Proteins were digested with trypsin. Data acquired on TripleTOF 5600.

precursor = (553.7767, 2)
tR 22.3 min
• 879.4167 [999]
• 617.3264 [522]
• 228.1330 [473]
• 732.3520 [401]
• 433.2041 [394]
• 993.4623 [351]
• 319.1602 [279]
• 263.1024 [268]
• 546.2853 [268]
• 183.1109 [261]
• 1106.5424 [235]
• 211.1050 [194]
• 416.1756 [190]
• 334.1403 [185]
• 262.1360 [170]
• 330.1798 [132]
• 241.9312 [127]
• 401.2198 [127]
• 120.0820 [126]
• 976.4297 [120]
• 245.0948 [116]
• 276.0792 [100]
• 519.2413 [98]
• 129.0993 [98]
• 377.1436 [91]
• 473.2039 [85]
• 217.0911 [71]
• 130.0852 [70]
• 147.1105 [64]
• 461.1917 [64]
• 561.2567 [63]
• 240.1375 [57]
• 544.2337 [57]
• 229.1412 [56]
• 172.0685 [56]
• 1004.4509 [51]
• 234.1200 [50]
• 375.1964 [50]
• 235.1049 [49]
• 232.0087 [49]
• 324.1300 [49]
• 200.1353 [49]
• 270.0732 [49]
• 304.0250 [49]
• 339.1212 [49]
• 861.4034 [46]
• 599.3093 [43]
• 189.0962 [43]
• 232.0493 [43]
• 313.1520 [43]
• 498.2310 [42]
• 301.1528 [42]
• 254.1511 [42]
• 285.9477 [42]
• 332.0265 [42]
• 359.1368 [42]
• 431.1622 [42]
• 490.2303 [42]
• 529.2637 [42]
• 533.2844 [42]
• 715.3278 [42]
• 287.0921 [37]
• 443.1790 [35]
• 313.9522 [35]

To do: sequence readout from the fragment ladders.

At charge 2+, a precursor m/z of 553.7767 gives a neutral mass of 1105.539 Da.

y ladder, starting at 19.018 for water plus a proton, read from the C-terminus:
y1 147.1105: +128.0927 = K
y2 262.1360: +115.0255 = D
y3 319.1602: +57.0242 = G
y4 433.2041: +114.0439 = N
y5 546.2853: +113.0812 = L/I
y6 617.3264: +71.0411 = A
y7 732.3520: +115.0256 = D
y8 879.4167: +147.0647 = F
y9 993.4623: +114.0456 = N
Last y ion to MH+: 113.08 = L/I

From a start of one proton (1.007), the b ions read from the N-terminal end:
b2 228.1330: +227.1257 = maybe A + R, or L/I + N, or Q + V; order not shown
b3 375.1964: +147.0634 = F
b4 490.2303: +115.0339 = D
b5 561.2567: +71.0264 = A

LNFDALNGDK matches; calculated mass 1105.540 Da. The steps do not tell L from I, so the letters chosen there are not shown by the ladders.

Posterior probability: 99%
Peak labels: imm. F (120.0820), y1-NH3 (130.0852), y1 (147.1105), b2-NH3 (211.1050), b2 (228.1330), FD-CO internal (235.1049), y2 (262.1360), FD internal (263.1024), y3-H2O (301.1528), y3 (319.1602), FDA internal (334.1403), b3 (375.1964), NFD internal (377.1436), y4-NH3 (416.1756), y4 (433.2041), b4-NH3 (473.2039), b4 (490.2303), y5-NH3 (529.2637), b5-NH3 (544.2337), y5 (546.2853), b5 (561.2567), y6-H2O (599.3093), y6 (617.3264), y7-NH3 (715.3278), y7 (732.3520), y8-H2O (861.4034), y8 (879.4167), y9-NH3 (976.4297), y9 (993.4623), p (1106.5424)